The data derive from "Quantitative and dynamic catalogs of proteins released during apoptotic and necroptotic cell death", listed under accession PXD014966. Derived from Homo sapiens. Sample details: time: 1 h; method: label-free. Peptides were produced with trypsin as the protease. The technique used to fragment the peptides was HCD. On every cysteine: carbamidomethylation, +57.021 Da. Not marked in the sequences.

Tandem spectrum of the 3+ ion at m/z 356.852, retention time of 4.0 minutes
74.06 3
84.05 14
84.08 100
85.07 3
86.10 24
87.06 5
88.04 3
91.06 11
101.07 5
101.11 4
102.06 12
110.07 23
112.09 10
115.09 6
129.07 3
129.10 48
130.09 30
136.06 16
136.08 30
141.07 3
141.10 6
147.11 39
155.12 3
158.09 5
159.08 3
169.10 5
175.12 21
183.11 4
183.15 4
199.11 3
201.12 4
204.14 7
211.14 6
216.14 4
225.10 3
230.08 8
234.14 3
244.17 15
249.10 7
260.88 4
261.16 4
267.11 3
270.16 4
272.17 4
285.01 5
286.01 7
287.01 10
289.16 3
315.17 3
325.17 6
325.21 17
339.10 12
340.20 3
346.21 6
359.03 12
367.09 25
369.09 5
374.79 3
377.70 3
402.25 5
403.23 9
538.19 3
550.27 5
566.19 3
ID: KADLENHNK
Probability correct: 80%
Observed mass: 1067.534 Da
Ions assigned:
  74.06 y1++
  84.05 imm(E-H2O)
  84.08 imm(K-NH3)
  86.10 imm(L/I)
  87.06 imm(N)
  88.04 imm(D)
  101.11 a1+
  102.06 imm(E)
  110.07 imm(H)
  129.10 y1-H2O+
  130.09 y1-NH3+
  147.11 y1+
  183.11 b2-NH3+
  261.16 y2+
  315.17 b3+
  377.70 y6++